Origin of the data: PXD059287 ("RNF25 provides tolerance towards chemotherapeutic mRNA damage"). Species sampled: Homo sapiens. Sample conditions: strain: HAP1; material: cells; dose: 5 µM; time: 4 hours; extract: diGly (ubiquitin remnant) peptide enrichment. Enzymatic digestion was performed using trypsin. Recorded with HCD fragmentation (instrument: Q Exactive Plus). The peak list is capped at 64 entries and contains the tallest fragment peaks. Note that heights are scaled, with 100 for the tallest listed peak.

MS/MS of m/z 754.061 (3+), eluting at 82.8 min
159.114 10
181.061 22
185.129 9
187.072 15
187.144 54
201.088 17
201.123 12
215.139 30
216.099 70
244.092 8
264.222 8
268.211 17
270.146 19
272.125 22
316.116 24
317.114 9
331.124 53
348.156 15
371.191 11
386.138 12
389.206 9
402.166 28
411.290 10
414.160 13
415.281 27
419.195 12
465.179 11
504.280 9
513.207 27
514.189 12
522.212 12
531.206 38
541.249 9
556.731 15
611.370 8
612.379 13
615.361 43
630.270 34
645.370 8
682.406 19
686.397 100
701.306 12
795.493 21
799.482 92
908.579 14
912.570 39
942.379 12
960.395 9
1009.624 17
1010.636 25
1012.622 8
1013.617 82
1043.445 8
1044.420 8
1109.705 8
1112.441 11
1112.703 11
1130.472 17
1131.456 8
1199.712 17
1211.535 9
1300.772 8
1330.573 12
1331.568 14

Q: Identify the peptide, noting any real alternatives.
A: SQDAEVGDGTTSVTLLAAEFLK[Label:13C(6)15N(2)] (prob. 90%)

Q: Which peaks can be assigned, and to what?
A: 268.21 is y2, 415.28 is y3, 615.36 is y5, 686.40 is y6, 799.48 is y7, 912.57 is y8, 1013.62 is y9, 1199.71 is y11, 1300.77 is y12, 216.10 is b2, 331.12 is b3, 402.17 is b4, 531.21 is b5, 630.27 is b6, 960.40 is b10, 942.38 is b10-18, 1043.45 is b11-18, 1044.42 is b11-17, 1130.47 is b12-18, 1131.46 is b12-17, 1330.57 is b14-18, 1331.57 is b14-17, 185.13 is int. LA, 187.07 is int. DA, 187.14 is int. TL-28, 201.09 is int. AE, 201.12 is int. VT, 215.14 is int. TL, 244.09 is int. QD, 272.13 is int. VGD, 316.12 is int. DAE, 348.16 is int. AEF, 389.21 is int. TTSV, 419.20 is int. AAEF

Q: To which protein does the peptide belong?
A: T-complex protein 1 subunit eta (CCT7, Q99832), residues 85 to 106.

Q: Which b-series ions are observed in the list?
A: b2, b3, b4, b5, b6 and b10.

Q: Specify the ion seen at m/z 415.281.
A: At m/z 415.281: y3, corresponding to the last 3 residues (FLK), charge 1+.